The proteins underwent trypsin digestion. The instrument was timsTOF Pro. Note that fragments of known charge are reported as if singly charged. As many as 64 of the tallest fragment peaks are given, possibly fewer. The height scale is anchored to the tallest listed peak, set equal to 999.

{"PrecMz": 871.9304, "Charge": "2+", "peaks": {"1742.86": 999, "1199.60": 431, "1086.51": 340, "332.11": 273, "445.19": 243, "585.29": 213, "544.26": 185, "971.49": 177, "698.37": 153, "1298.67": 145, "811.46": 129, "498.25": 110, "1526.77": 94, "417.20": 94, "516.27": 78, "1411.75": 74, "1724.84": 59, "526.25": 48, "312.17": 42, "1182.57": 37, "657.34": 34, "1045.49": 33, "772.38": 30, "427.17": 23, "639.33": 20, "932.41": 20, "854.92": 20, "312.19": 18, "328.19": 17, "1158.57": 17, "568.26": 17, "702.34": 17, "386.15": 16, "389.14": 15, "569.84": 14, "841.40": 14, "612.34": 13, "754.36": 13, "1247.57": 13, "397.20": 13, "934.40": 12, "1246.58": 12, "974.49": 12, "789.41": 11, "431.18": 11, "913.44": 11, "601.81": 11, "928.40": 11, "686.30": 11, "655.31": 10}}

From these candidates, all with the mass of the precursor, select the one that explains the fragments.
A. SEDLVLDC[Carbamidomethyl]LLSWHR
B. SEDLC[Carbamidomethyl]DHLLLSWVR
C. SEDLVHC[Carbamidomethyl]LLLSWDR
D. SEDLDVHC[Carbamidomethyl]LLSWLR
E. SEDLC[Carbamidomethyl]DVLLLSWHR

A; SEDLVLDC[Carbamidomethyl]LLSWHR. Counting the matched b and y ions gives 19 for A, 5 for B, 7 for C, 5 for D and 13 for E.

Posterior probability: 0.99
Peaks accounted for: 1742.86 (parent) | 1199.60 (y9) | 1086.51 (y8) | 332.11 (b3) | 445.19 (b4) | 585.29 (y4) | 544.26 (b5) | 971.49 (y7) | 698.37 (y5) | 1298.67 (y10) | 811.46 (y6) | 498.25 (y3) | 1526.77 (y12) | 417.20 (a4) | 516.27 (a5) | 1411.75 (y11) | 526.25 (b5-H2O) | 312.17 (y2) | 1182.57 (y9-NH3) | 657.34 (b6) | 1045.49 (b9) | 772.38 (b7) | 427.17 (b4-H2O) | 639.33 (b6-H2O) | 932.41 (b8) | 328.19 (int DLV) | 1158.57 (b10) | 568.26 (y4-NH3) | 754.36 (b7-H2O)